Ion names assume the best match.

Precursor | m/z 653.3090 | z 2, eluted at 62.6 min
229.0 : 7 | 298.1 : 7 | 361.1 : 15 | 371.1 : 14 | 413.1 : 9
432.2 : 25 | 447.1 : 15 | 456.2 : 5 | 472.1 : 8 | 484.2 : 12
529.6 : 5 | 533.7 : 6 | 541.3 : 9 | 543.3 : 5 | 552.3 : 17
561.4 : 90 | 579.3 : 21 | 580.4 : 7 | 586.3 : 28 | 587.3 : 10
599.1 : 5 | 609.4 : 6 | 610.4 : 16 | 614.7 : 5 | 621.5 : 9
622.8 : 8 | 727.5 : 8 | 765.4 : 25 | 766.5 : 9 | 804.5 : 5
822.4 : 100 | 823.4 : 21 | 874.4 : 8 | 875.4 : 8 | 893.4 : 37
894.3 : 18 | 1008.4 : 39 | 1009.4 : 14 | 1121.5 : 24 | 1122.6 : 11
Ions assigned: [(361.1, "y3+"), (432.2, "y4+"), (579.3, "y5+"), (765.4, "y7+"), (822.4, "y8+"), (893.4, "y9+"), (447.1, "y9++"), (1008.4, "y10+"), (1121.5, "y11+"), (561.4, "y11++"), (298.1, "b3+"), (413.1, "b4+"), (484.2, "b5+"), (541.3, "b6+"), (727.5, "b8+"), (874.4, "b9+"), (552.3, "y11-H2O++"), (456.2, "a5+"), (580.4, "y5+ isotope"), (766.5, "y7+ isotope"), (823.4, "y8+ isotope"), (894.3, "y9+ isotope"), (1009.4, "y10+ isotope"), (1122.6, "y11+ isotope")]
Best match: AILDAGDAM(ox)AGER - 99%
Modified residues: oxidation on M9
Formula: C52H88N16O21S
Theoretical neutral mass: 1304.6031 Da
Precursor mass error: +0.3 ppm
Matched intensity: 79%
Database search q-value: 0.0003
Measured neutral mass: 1304.603 Da

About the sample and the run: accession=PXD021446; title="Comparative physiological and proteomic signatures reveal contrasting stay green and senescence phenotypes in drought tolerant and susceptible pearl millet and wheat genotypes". The study's record names Triticum aestivum and [Pennisetum] glaucum subsp. monodii. Experimental condition: extract: total protein, SDS-PAGE pre-fractionated, in-gel tryptic digest. Digestion of the proteins employed trypsin. The mass spectrometer used was LTQ Orbitrap Elite, with CID as the fragmentation method. Expect fragment mass errors of up to 0.5 m/z.